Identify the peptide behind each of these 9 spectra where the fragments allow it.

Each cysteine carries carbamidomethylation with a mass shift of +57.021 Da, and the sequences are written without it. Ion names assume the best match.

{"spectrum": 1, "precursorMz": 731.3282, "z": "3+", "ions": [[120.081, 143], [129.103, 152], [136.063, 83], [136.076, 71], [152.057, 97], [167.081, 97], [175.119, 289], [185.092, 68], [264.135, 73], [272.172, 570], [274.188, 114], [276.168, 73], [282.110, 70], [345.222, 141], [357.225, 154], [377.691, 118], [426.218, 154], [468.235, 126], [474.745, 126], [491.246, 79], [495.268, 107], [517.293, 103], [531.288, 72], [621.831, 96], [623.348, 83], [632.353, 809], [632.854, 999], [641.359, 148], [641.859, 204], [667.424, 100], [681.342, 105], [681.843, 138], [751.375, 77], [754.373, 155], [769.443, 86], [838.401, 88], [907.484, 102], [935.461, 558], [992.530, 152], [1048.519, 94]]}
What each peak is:
| m/z | ion |
|---|---|
| 175.119 | y1 +R |
| 274.188 | y2 +V |
| 345.222 | y3 +A |
| 751.375 | y6 +YQD |
| 838.401 | y7 +S |
| 935.461 | y8 +P |
| 468.235 | y8^2+ |
| 621.831 | y11^2+ +PPI |
| 491.246 | b5-98 |
| 136.076 | immonium Y |
Best match: AGS(+79.97)HRPPS(+79.97)PPIPSYQDAVR, 0.90
Share of listed intensity explained: 23% | Cleavages seen: 7 of 18

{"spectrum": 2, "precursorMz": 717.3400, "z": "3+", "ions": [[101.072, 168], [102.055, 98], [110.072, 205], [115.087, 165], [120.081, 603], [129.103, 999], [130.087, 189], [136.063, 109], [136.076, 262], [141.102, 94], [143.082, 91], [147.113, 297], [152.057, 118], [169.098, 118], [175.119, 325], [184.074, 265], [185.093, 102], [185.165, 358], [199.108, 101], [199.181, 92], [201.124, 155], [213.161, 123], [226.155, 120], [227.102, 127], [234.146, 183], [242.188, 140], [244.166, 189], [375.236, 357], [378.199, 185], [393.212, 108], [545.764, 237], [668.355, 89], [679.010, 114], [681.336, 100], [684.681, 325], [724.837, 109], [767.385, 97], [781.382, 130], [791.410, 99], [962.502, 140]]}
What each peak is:
| m/z | ion |
|---|---|
| 147.113 | y1 +K |
| 234.146 | y2 +S |
| 378.199 | y4 +GS |
| 962.502 | y10 |
| 129.103 | y1-18 |
| 130.087 | y1-17 |
| 545.764 | b9-98^2+ |
| 724.837 | b13-98^2+ |
| 781.382 | b14-98^2+ |
| 684.681 | parent-98^3+ |
| 136.076 | immonium Y |
Best match: RNS(+79.97)RGPYYNPSSSLLGSSK, 0.85
Share of listed intensity explained: 39% | Cleavages seen: 4 of 18

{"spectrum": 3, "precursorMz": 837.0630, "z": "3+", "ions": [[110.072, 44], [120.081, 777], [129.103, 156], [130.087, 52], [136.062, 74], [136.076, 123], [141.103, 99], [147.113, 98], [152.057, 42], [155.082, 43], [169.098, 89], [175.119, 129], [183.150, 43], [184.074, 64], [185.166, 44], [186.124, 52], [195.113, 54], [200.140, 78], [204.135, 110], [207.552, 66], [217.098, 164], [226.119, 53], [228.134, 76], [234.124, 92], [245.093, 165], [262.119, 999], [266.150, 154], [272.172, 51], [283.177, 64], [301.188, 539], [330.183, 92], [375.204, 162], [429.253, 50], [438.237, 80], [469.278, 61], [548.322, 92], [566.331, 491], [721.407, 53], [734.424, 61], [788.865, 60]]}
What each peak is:
| m/z | ion |
|---|---|
| 147.113 | y1 +K |
| 204.135 | y2 +G |
| 301.188 | y3 +P |
| 469.278 | y5 +PA |
| 566.331 | y6 +P |
| 734.424 | y8 +PA |
| 262.119 | b2 +FN |
| 375.204 | b3 +I |
| 129.103 | y1-18 |
| 130.087 | y1-17 |
| 186.124 | y2-18 |
| 283.177 | y3-18 |
| 245.093 | b2-17 |
| 234.124 | a2 |
| 141.103 | internal PA-28 |
| 155.082 | internal PG |
| 169.098 | internal PA |
| 195.113 | internal PP |
| 200.140 | internal NI-28 |
| 226.119 | internal APG |
| 228.134 | internal NI |
| 266.150 | internal PAP |
| 120.081 | immonium F |
| 136.076 | immonium Y |
Best match: FNIVDYSINPDRSSS(+79.97)PAPPAPGK, 0.65 or FNIVDYSINPDRSS(+79.97)SPAPPAPGK, 0.15 or FNIVDYSINPDRS(+79.97)SSPAPPAPGK, 0.10

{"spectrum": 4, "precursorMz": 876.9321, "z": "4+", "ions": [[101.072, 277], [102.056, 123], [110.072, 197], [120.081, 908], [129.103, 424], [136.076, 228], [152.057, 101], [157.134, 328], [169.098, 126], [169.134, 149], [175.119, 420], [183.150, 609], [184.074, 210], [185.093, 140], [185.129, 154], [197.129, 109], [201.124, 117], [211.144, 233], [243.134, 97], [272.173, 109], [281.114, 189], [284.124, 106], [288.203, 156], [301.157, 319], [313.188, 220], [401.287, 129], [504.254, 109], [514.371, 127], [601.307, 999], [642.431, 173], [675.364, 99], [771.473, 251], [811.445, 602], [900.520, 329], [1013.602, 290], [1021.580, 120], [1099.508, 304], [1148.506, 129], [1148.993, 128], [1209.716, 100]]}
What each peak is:
| m/z | ion |
|---|---|
| 175.119 | y1 +R |
| 288.203 | y2 +L |
| 401.287 | y3 +I |
| 514.371 | y4 +L |
| 642.431 | y5 +Q |
| 771.473 | y6 +E |
| 900.520 | y7 +E |
| 1013.602 | y8 +I |
| 1209.716 | y10 +PV |
| 211.144 | b2 +IP |
| 1099.508 | b20-98^2+ |
| 183.150 | a2 |
| 101.072 | immonium Q |
| 102.056 | immonium E |
| 136.076 | immonium Y |
Best match: IPT(+79.97)RPLGEGYDSEADDREVDPVIEEQLILR, 0.55 or IPTRPLGEGYDS(+79.97)EADDREVDPVIEEQLILR, 0.30

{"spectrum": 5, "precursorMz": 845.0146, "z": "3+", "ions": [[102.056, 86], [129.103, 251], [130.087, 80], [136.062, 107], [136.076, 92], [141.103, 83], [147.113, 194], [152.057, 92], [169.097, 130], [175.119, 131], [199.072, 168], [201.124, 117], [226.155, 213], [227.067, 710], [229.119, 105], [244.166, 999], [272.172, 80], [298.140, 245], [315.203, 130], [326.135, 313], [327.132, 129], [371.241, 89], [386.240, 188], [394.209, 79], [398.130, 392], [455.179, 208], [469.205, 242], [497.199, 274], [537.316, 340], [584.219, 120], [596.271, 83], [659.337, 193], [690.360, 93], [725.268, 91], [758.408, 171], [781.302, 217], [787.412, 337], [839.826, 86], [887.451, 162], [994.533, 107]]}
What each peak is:
| m/z | ion |
|---|---|
| 147.113 | y1 +K |
| 244.166 | y2 +P |
| 315.203 | y3 +A |
| 386.240 | y4 +A |
| 659.337 | y7 +SAD |
| 758.408 | y8 +V |
| 887.451 | y9 +E |
| 129.103 | y1-18 |
| 130.087 | y1-17 |
| 226.155 | y2-18 |
| 102.056 | immonium E |
Best match: SDVEENT(+79.97)VPAS(+79.97)EEVEVSADAAPK, 0.40 or S(+79.97)DVEENT(+79.97)VPASEEVEVSADAAPK, 0.25 or S(+79.97)DVEENTVPAS(+79.97)EEVEVSADAAPK, 0.20

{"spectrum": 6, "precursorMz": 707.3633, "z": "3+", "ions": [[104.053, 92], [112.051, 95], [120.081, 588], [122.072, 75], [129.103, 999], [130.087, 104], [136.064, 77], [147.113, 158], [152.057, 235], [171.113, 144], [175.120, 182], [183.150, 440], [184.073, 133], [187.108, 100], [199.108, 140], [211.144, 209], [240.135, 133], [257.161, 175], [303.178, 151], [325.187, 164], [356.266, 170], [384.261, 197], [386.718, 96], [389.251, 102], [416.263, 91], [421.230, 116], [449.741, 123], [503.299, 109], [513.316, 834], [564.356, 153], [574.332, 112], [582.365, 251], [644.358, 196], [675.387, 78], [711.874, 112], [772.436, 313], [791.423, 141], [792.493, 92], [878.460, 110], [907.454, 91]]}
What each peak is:
| m/z | ion |
|---|---|
| 147.113 | y1 +K |
| 389.251 | y4 +GGK |
| 503.299 | y5 +N |
| 574.332 | y6 +A |
| 675.387 | y7 +T |
| 772.436 | y8 +P |
| 386.718 | y8^2+ |
| 384.261 | b4 |
| 582.365 | b6 +PT |
| 792.493 | b8 +PI |
| 129.103 | y1-18 |
| 130.087 | y1-17 |
| 421.230 | y9-98^2+ |
| 211.144 | b2-17 |
| 564.356 | b6-18 |
| 356.266 | a4 |
| 325.187 | internal PIN |
Best match: KVGVPTPINSSTS(+79.97)PTANGGKK, 0.85
Share of listed intensity explained: 43% | Cleavages seen: 9 of 20

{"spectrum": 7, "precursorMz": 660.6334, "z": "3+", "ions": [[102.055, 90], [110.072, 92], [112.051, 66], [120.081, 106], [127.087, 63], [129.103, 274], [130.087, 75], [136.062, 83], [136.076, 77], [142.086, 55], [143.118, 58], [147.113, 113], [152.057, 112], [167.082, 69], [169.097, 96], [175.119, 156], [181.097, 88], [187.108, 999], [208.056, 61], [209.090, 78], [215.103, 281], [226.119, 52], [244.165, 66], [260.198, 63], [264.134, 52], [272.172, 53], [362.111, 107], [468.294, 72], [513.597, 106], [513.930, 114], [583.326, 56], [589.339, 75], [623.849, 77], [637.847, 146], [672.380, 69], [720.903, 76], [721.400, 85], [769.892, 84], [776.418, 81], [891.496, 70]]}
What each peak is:
| m/z | ion |
|---|---|
| 147.113 | y1 +K |
| 260.198 | y2 +I |
| 468.294 | y4 +AH |
| 583.326 | y5 +D |
| 215.103 | b2 +DV |
| 129.103 | y1-18 |
| 130.087 | y1-17 |
| 589.339 | y11-98^2+ |
| 769.892 | y14-98^2+ |
| 187.108 | a2 |
| 362.111 | internal PPS(+79.97) |
| 102.055 | immonium E |
| 110.072 | immonium H |
Best match: DVEPPS(+79.97)PTAS(+79.97)KKDAHIK, 0.65 or DVEPPS(+79.97)PT(+79.97)ASKKDAHIK, 0.25

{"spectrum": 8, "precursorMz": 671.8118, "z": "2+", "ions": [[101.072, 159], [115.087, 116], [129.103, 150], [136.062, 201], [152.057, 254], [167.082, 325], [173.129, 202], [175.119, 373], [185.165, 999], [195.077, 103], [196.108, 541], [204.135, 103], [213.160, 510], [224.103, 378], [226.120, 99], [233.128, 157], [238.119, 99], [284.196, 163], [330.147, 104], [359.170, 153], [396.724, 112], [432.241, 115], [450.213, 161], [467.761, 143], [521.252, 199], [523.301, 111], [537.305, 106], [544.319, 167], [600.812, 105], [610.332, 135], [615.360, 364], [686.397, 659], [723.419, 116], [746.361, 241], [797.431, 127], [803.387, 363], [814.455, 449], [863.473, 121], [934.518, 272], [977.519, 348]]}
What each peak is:
| m/z | ion |
|---|---|
| 175.119 | y1 +R |
| 544.319 | y5 |
| 615.360 | y6 +A |
| 686.397 | y7 +A |
| 814.455 | y8 +Q |
| 977.519 | y9 +Y |
| 797.431 | y8-17 |
| 101.072 | immonium Q |
Best match: TS(+79.97)PYQAAAQAVR, 0.85 or T(+79.97)SPYQAAAQAVR, 0.15
Share of listed intensity explained: 28% | Cleavages seen: 6 of 11

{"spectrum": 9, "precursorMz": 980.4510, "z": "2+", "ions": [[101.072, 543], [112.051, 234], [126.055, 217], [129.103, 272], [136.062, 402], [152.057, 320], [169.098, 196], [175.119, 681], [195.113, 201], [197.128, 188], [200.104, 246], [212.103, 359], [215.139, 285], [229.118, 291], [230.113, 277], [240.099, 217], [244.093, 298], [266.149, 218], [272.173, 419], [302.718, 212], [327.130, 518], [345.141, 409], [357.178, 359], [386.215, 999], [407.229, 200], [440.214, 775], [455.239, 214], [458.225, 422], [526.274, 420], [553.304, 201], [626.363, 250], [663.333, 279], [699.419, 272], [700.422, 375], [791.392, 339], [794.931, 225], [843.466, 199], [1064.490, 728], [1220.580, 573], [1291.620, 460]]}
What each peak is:
| m/z | ion |
|---|---|
| 175.119 | y1 +R |
| 386.215 | y3 +PN |
| 229.118 | b2 +ID |
| 357.178 | b3 +Q |
| 458.225 | b4 +T |
| 455.239 | y4-98 |
| 526.274 | y5-98 |
| 663.333 | y6-98 |
| 791.392 | y7-98 |
| 1064.490 | y10-98 |
| 1220.580 | y12-98 |
| 1291.620 | y13-98 |
| 440.214 | b4-18 |
| 553.304 | b5-18 |
| 197.128 | internal TL-18 |
| 212.103 | internal PN |
| 215.139 | internal TL |
| 230.113 | internal QT |
| 244.093 | internal DQ |
| 327.130 | internal DQT-18 |
| 345.141 | internal DQT |
| 101.072 | immonium Q |
Best match: IDQTLAGVGTDQHAS(+79.97)PNR, 0.99
Share of listed intensity explained: 67% | Cleavages seen: 5 of 17

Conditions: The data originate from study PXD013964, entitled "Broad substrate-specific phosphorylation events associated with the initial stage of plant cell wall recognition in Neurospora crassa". The specimen is from Neurospora crassa. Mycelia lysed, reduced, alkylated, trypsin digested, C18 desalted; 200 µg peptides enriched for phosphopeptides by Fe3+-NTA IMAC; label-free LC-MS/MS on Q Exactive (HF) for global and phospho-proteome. Protease: trypsin.